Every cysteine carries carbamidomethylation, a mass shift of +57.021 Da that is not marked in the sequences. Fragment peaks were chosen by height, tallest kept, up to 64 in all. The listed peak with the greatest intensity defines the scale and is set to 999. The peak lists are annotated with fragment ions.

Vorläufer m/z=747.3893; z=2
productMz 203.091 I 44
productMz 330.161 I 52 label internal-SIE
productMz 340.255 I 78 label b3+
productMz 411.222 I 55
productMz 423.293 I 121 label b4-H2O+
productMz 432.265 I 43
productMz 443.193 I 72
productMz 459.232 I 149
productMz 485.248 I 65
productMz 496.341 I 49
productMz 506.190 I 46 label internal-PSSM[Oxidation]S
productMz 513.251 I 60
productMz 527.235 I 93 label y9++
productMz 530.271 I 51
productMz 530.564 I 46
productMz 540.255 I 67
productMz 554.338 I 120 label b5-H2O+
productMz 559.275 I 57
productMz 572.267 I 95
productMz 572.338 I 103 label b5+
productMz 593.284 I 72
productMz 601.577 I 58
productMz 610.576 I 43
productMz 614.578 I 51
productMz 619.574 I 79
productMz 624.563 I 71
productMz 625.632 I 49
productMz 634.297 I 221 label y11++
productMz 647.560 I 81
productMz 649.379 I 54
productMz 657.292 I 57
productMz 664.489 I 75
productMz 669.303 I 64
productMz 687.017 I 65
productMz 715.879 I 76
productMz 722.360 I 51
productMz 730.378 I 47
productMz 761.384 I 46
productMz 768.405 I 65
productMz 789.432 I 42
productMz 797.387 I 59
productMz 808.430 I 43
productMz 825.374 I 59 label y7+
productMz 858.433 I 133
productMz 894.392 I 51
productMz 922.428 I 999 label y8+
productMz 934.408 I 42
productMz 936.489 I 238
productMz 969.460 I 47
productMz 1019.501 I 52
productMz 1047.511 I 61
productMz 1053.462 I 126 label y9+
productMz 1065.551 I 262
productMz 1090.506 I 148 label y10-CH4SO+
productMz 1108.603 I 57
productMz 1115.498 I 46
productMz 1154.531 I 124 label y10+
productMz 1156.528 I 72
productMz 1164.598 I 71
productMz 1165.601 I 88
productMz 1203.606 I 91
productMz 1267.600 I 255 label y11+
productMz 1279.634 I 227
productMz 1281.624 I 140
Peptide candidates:
- LILTMPSSM[Oxidation]SIER 90%
Modifications: oxidation on M9; Chemical formula: C63H112N16O21S2; Monoisotopic mass: 1492.7629 Da; Intensity explained: 40%; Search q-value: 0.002; Residues whose order the peaks leave open: S7-R13

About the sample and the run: The proteins were cleaved with trypsin. Tandem mass spectra were obtained on timsTOF Pro.